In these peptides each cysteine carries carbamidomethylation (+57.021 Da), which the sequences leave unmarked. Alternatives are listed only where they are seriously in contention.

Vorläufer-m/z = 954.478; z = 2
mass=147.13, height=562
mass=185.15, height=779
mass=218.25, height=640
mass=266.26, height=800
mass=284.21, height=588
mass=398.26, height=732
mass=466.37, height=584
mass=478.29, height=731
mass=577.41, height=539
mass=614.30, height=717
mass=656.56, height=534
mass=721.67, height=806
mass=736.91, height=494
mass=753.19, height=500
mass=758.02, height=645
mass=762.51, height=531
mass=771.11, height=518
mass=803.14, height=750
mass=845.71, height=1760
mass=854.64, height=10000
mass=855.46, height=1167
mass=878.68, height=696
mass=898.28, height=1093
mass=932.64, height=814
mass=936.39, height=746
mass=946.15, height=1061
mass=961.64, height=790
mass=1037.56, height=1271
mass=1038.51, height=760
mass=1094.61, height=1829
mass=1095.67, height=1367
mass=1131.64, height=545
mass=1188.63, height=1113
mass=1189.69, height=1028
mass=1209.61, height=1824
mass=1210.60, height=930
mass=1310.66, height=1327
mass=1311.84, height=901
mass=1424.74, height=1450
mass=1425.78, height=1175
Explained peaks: 147.13 y1 +K | 218.25 y2 +A | 478.29 y4 +ME | 577.41 y5 +V | 1037.56 y9 | 1094.61 y10 +G | 1209.61 y11 +N(deam) | 1310.66 y12 +T | 1424.74 y13 +N | 762.51 y14^2+ +V | 854.64 y16^2+ +PS | 898.28 y17^2+ +S | 1131.64 b11 | 845.71 y16-18^2+ | 466.37 b5-18 | 1038.51 y9 13C | 1095.67 y10 13C | 1210.60 y11 13C | 1311.84 y12 13C | 1425.78 y13 13C
Possible sequences:
- LSPSVNTN(deam)GPYSLVMEAK 95%
Elemental formula: C83H134N20O29S | Calculated monoisotopic mass: 1906.9346 Da | Intensity explained: 66% | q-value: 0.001 | Precursor neutral mass: 1906.941 Da

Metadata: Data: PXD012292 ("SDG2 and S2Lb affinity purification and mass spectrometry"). This sample is of Arabidopsis thaliana origin. Recorded for this sample: material: seedlings; time: 10 days old. Proteolysis: trypsin. The mass spectrometer used for acquisition was Orbitrap Fusion. Fragment m/z values are accurate only to about 0.5.